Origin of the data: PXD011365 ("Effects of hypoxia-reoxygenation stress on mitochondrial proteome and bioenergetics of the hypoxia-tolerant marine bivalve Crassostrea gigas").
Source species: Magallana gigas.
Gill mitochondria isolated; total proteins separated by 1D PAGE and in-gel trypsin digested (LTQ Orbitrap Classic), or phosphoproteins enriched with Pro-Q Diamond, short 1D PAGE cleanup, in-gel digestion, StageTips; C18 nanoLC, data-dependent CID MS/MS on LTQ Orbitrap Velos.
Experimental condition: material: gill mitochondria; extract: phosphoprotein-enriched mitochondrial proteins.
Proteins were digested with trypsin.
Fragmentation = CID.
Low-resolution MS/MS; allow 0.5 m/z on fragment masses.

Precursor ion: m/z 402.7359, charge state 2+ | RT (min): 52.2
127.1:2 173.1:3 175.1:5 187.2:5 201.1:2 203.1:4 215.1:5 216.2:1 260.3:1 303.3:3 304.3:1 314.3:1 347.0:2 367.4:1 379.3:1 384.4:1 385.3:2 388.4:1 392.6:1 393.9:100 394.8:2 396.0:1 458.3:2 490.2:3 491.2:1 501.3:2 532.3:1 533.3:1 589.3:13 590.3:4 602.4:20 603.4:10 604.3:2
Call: AMTLQLK (prob. 0.98)
Mods: none; Elemental formula: C35H65N9O10S; Error: -0.3 ppm; Share of listed intensity explained: 68%; Backbone bonds with an ion: 2 of 6; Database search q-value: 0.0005; Protein: Small ribosomal subunit protein mS35 mitochondrial conserved domain-containing protein (A0A8W8JKB5); Precursor neutral mass: 803.457 Da; Order not fixed by the main ion series: A1-M2, L4-K7
Annotation:
ion	m/z
a2	175.1
b2	203.1
prec-H2O++	393.9
y4	501.3
y5	602.4
y5 iso1	603.4